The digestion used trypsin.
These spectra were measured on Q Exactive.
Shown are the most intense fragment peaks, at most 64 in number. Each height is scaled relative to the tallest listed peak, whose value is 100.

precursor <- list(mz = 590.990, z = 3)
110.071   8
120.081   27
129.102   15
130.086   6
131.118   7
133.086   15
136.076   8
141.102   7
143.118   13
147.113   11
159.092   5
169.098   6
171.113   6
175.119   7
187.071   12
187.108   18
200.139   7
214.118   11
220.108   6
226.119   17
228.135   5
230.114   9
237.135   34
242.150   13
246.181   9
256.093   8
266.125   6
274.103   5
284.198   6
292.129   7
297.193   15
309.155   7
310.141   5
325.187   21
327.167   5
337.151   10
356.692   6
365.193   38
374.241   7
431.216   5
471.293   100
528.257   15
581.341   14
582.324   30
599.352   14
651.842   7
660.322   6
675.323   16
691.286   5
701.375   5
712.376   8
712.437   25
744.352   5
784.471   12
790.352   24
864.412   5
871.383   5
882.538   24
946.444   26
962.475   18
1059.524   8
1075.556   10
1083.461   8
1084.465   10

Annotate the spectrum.
ion	m/z
y1	147.11
y2	246.18
y4	374.24
y5	471.29
y6	599.35
y7	712.44
y9	882.54
b2	237.14
b3	365.19
b4	528.26
b5	675.32
b6	790.35
b8	946.44
b9	1059.52
y1-18	129.10
y1-17	130.09
y6-17	582.32
GL-28 internal	143.12
GL internal	171.11
QP internal	226.12
GAV internal	228.14
IQ internal	242.15
HQ internal	266.13
GLI internal	284.20
QY internal	292.13
PGAV internal	325.19
Imm-H	110.07
Imm-F	120.08
Imm-Y	136.08

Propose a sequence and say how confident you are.
VHQYFN[Deamidated]VGLIQPGAVK
Est. probability: 0.99
Other contenders: none